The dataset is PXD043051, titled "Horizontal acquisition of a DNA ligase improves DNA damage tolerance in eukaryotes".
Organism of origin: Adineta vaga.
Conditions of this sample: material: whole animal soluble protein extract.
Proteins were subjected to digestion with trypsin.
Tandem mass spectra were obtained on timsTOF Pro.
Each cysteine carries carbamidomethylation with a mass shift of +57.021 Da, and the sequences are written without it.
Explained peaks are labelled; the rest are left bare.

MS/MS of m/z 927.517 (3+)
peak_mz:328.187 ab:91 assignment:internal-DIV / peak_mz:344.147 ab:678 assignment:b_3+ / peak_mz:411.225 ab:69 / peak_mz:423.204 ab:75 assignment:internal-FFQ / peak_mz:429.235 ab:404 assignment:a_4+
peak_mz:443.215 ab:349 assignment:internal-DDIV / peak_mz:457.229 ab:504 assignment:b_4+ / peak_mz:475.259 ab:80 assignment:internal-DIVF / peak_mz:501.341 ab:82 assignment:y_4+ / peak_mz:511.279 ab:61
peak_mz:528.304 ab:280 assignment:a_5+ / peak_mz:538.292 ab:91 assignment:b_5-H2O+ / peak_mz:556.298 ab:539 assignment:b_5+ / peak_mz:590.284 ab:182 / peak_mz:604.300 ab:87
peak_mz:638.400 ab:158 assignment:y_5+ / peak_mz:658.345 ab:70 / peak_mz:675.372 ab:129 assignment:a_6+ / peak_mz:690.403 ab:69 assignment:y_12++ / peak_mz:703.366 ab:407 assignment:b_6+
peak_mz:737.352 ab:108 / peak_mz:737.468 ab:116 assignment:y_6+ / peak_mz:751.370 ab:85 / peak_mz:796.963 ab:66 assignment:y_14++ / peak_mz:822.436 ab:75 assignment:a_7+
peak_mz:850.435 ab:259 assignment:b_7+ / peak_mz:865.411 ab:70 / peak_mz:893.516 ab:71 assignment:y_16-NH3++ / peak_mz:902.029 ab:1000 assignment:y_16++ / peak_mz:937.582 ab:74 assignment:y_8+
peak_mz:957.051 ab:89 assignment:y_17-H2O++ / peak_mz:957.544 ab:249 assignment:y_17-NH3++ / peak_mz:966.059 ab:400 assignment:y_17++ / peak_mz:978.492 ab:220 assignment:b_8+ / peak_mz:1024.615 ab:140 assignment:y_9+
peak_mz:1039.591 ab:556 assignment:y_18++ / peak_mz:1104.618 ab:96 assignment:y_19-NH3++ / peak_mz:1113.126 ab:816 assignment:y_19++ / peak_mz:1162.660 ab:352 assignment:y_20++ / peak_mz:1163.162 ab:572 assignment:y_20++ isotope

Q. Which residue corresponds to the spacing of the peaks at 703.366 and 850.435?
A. The two peaks differ by 147.069; this matches phenylalanine (F), residue mass 147.068.

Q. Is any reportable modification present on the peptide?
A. None.

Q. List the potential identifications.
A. LDDIVFFQPLNVNQLSSIVHLQLK (confidence 99%)

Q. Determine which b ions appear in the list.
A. b3, b4, b5, b6, b7 and b8.

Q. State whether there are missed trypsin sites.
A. Missed cleavages: none.

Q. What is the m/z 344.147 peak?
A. m/z 344.147 = b_3+; the first 3 residues (LDD), charge 1+.

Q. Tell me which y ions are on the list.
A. y4, y5, y6, y8, y9, y12, y14, y16, y17, y18, y19 and y20.